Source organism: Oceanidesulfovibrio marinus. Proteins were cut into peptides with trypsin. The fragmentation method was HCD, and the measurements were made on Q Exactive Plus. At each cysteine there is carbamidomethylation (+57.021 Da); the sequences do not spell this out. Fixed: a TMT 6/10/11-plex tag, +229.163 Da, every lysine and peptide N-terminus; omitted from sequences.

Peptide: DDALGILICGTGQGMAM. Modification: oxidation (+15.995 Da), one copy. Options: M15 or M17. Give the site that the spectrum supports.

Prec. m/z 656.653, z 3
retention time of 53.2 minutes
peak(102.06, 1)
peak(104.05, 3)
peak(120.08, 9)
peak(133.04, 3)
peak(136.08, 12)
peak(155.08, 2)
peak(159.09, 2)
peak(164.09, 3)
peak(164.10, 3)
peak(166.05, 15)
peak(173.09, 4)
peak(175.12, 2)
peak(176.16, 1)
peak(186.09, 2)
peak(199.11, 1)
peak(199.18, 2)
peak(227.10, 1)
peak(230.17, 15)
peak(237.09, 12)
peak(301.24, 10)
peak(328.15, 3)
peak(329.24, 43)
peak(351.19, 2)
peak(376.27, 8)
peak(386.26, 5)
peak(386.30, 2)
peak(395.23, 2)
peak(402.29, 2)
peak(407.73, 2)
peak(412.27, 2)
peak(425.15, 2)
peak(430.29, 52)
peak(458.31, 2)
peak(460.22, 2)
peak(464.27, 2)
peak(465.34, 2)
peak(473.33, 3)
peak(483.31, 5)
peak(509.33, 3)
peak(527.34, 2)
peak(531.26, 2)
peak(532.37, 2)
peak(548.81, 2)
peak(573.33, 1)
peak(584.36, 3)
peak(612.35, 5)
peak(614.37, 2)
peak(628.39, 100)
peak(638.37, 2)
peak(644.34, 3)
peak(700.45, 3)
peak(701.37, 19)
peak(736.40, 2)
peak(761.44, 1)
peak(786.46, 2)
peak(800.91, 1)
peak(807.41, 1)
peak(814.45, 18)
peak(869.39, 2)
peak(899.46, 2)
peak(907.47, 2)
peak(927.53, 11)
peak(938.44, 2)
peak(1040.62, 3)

The peptide is DDALGILICGTGQGMAM[Oxidation]; the site is M17. Supporting ion data: y1 at 166.05 and y2 at 237.09. Fit: M17, not M15.

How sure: very high, 99%
Peaks accounted for: {"102.06": "y1-CH4SO", "104.05": "immonium M", "133.04": "immonium C(cam)", "166.05": "y1", "173.09": "y2-CH4SO", "230.17": "whole tag", "237.09": "y2", "425.15": "y4", "460.22": "b2", "531.26": "b3", "644.34": "b4", "701.37": "b5", "786.46": "a6", "814.45": "b6", "927.53": "b7", "1040.62": "b8"}